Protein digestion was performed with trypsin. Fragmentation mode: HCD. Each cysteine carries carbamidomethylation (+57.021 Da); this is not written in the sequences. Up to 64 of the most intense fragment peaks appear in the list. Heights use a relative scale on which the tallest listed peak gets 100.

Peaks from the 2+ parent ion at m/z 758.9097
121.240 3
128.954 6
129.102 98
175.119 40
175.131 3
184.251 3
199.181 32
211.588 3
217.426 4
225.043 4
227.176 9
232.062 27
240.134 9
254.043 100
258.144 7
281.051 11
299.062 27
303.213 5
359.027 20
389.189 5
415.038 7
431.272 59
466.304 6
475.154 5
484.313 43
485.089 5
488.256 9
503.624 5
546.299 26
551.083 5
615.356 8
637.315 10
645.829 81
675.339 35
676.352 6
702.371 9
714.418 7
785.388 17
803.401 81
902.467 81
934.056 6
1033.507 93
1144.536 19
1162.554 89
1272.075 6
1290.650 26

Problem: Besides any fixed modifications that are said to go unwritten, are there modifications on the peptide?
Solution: The answer is no.

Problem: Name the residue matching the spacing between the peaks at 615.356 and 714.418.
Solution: Gap: 99.062 | Match: valine (V) | Residue mass: 99.068

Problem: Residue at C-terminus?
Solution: Arginine [R].

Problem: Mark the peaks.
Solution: 175.119 y1 | 303.213 y2 | 431.272 y3 | 546.299 y4 | 675.339 y5 | 803.401 y6 | 902.467 y7 | 1033.507 y8 | 1162.554 y9 | 1290.650 y10 | 645.829 y10^2 | 702.371 y11^2 | 227.176 b2 | 484.313 b4 | 615.356 b5 | 714.418 b6 | 785.388 y6-H2O | 1144.536 y9-H2O | 637.315 y10-NH3^2 | 466.304 b4-H2O | 199.181 a2 | 240.134 int. KE-H2O | 258.144 int. KE | 488.256 int. KEMV

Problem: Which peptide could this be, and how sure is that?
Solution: LIKEMVQEDQKR, probability 99%

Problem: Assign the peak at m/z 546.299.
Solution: m/z 546.299 corresponds to y4, i.e. the last 4 residues (DQKR), charge 1+.